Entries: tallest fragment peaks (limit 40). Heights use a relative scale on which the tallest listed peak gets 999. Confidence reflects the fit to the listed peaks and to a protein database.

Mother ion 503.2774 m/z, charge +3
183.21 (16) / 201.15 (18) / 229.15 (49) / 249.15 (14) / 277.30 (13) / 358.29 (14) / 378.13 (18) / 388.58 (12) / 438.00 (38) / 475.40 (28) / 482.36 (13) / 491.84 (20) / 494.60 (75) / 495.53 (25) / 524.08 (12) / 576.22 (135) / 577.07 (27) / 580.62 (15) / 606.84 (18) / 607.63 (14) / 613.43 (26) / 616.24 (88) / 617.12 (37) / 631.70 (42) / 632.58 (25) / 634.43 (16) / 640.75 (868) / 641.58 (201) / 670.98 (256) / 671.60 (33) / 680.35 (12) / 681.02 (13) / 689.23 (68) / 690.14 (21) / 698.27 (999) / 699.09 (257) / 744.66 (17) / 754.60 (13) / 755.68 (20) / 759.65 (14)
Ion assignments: 438.00 y7^2 | 494.60 y8^2 | 576.22 y9^2 | 640.75 y10^2 | 698.27 y11^2 | 229.15 b2 | 616.24 b5-H2O | 617.12 b5-H2O+i
Likeliest peptide: IDEYIVFKPLDR [confident]
Share of listed intensity explained: 64% | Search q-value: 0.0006 | Observed mass: 1506.810 Da

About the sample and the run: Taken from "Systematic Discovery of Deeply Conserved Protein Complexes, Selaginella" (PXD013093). The sample is from Selaginella moellendorffii. Sample conditions: run type: fraction series; material: green tissue; extract: native protein extract, size exclusion chromatography; fraction: SEC fraction 23. The proteins were cleaved with trypsin. The data come from Orbitrap Fusion Lumos. Expect fragment mass errors of up to 0.5 m/z.